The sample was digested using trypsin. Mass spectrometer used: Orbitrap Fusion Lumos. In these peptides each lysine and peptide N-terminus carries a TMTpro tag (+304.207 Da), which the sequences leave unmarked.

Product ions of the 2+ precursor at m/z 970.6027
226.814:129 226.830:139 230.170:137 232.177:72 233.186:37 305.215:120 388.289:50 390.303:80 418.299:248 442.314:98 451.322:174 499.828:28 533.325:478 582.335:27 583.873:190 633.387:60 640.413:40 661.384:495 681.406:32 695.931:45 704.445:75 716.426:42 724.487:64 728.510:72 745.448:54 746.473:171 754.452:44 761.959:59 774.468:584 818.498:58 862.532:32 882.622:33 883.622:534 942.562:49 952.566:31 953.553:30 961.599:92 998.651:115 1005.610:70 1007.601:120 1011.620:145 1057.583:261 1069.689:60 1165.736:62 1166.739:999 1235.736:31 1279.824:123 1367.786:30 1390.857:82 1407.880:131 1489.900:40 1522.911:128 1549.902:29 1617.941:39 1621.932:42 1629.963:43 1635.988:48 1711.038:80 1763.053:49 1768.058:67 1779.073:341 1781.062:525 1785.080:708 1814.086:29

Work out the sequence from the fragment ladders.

For precursor m/z 970.6027 and charge 2+: neutral mass 1939.191 Da.

The y series is read from the C-terminus and starts from water plus a proton (19.018):
y1 451.322: +432.304 = K(+304.21)
y2 883.622: +432.300 = K(+304.21)
y3 998.651: +115.029 = D
y4 1069.689: +71.038 = A
y5 1166.739: +97.050 = P
y6 1279.824: +113.085 = L/I
y7 1407.880: +128.056 = Q
y8 1522.911: +115.031 = D
Intact peptide (MH+) less the final y ion: 417.29 = L/I with the terminal +304.21

b series, read from the N-terminus, beginning at a proton (1.007):
b1 418.299: +417.292 = L/I with the terminal +304.21
b2 533.325: +115.026 = D
b3 661.384: +128.059 = Q
b4 774.468: +113.084 = L/I
b6 942.562: +168.094 = maybe A + P; order not shown
b7 1057.583: +115.021 = D
b8 1489.900: +432.317 = K(+304.21)
Between the last b ion and the whole peptide (MH+ - H2O): 432.29 = K(+304.21)

The assignment is LDQLPADKK, and calculation gives its mass as 1939.192 Da. Caveat: nothing in these steps tells L from I.

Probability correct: 0.99
Identified fragments: 305.215 -> cleaved tag | 390.303 -> a1 | 418.299 -> b1 | 451.322 -> y1 | 533.325 -> b2 | 583.873 -> y5(2+) | 633.387 -> a3 | 640.413 -> y6(2+) | 661.384 -> b3 | 695.931 -> y7-17(2+) | 704.445 -> y7(2+) | 716.426 -> PADK internal | 745.448 -> b8(2+) | 746.473 -> a4 | 761.959 -> y8(2+) | 774.468 -> b4 | 883.622 -> y2 | 942.562 -> b6 | 961.599 -> precursor-18(2+) | 998.651 -> y3 | 1057.583 -> b7 | 1069.689 -> y4 | 1166.739 -> y5 | 1279.824 -> y6 | 1390.857 -> y7-17 | 1407.880 -> y7 | 1489.900 -> b8 | 1522.911 -> y8